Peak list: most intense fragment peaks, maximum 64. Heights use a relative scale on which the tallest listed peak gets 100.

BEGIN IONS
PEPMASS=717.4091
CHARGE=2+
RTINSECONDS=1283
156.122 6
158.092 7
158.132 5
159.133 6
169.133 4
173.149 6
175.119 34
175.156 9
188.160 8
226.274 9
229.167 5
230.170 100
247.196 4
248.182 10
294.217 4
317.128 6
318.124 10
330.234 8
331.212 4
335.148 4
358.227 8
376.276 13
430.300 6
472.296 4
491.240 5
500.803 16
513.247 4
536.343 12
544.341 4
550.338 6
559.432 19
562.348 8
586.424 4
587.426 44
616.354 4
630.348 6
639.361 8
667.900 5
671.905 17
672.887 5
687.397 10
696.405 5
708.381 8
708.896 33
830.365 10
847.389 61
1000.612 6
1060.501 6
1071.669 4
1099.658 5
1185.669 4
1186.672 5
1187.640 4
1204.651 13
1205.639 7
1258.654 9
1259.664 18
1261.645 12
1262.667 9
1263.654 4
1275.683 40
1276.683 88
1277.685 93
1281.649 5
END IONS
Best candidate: (+229.16)-K(+229.16)PVC(+57.02)GVC(+57.02)R
Estimated confidence: highly likely, 90%
Lower-ranked matches: n/a
Molecular formula: C55[13C]8H110N16[15N]2O15S2 | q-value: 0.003 | Protein match: E3 ubiquitin-protein ligase RNF114 (RNF114, Q9Y508) | Residues: 61-68 | Species: Homo sapiens | Neutral mass: 1432.804 Da
What each peak is:
175.119	y1
335.148	y2
491.240	y4
847.389	y7
587.426	b1
472.296	b4(2+)
1000.612	b5
500.803	b5(2+)
1099.658	b6
550.338	b6(2+)
630.348	b7(2+)
158.092	y1-NH3
318.124	y2-NH3
830.365	y7-NH3
559.432	a1
1071.669	a6
708.896	p-NH3(2+)
317.128	internal VC(+57.02)G
513.247	internal PVC(+57.02)GV
230.170	cleaved tag

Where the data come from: The sample was obtained from Homo sapiens. Recorded for this sample: strain: SaOS-2; material: osteosarcoma cells; tmt mix: MST4 overexpression and empty vector control, three replicates each. Protein cleavage by trypsin. The mass spectrometer used was Orbitrap Fusion, with HCD as the fragmentation method.